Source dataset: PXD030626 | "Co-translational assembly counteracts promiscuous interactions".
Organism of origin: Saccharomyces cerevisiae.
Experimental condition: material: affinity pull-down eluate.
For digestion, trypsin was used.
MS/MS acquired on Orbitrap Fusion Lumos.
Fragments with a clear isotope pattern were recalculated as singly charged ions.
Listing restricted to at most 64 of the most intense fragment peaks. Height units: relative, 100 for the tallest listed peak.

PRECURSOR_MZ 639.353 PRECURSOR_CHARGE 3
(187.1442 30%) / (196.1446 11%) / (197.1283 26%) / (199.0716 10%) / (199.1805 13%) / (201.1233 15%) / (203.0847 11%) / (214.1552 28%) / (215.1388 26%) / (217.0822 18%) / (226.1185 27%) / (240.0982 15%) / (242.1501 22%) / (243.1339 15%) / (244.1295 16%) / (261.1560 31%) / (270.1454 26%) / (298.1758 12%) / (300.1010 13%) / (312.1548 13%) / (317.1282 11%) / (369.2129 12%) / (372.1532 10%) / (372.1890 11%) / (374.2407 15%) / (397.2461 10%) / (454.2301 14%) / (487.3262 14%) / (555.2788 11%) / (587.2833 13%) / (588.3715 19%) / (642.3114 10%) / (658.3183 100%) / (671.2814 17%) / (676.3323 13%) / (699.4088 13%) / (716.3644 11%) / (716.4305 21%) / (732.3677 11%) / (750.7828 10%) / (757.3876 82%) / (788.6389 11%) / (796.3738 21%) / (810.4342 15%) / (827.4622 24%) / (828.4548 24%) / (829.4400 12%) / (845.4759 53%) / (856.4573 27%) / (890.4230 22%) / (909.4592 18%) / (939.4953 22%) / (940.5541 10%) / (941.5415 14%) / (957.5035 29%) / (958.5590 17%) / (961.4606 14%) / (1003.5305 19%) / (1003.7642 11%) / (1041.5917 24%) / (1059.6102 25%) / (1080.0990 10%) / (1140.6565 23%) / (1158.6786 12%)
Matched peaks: a2 = 197.1283, y2-NH3 = 244.1295, y2 = 261.1560, b3 = 312.1548, y3 = 374.2407, y4 = 487.3262, y5 = 588.3715, y6-NH3 = 699.4088, y6 = 716.4305, y7-H2O = 827.4622, y7-NH3 = 828.4548, y7 = 845.4759, y8-H2O = 940.5541, y8-NH3 = 941.5415, y8 = 958.5590, y9-H2O = 1041.5917, y9 = 1059.6102, y10-H2O = 1140.6565, y10 = 1158.6786
Leading candidate: (-17.03)-QISEFAVVTLEQTLINK
Probability: 99%
Mods: cyclisation to pyroglutamate on the N-terminus
Formula: C87H142N20O28
Explained intensity: 31%
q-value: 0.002
Protein match: ARF guanine-nucleotide exchange factor 2 (GEA2, P39993)
Residues: 1304-1320
Measured neutral mass: 1915.037 Da